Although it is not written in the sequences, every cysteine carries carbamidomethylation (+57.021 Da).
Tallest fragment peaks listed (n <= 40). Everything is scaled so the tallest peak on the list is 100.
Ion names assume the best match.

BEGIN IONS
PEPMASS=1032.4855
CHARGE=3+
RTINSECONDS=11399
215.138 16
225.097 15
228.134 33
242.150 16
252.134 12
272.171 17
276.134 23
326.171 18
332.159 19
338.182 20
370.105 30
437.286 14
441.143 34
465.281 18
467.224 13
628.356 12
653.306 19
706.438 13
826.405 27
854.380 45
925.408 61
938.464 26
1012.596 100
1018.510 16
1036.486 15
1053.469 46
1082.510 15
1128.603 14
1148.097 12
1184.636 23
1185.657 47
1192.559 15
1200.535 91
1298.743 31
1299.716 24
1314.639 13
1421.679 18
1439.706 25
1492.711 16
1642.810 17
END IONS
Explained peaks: [(326.17, "int PID"), (467.22, "y(3)"), (653.31, "y(4)"), (854.38, "y(6)"), (925.41, "y(7)"), (1018.51, "b(9)-H2O"), (1053.47, "y(8)"), (1200.54, "y(9)")]
Putative IDs:
#1 VLTYTDELTPIDSSCSIFQASNWYER: possible

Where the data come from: The material is from Schistosoma mansoni. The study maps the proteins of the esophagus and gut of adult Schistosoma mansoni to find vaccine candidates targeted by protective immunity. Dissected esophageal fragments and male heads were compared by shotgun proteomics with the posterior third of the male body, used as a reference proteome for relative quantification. Experimental condition: material: male posterior third (back end); time: adult, 45 days after mouse infection; sex: male. Peptides were generated by digestion with trypsin.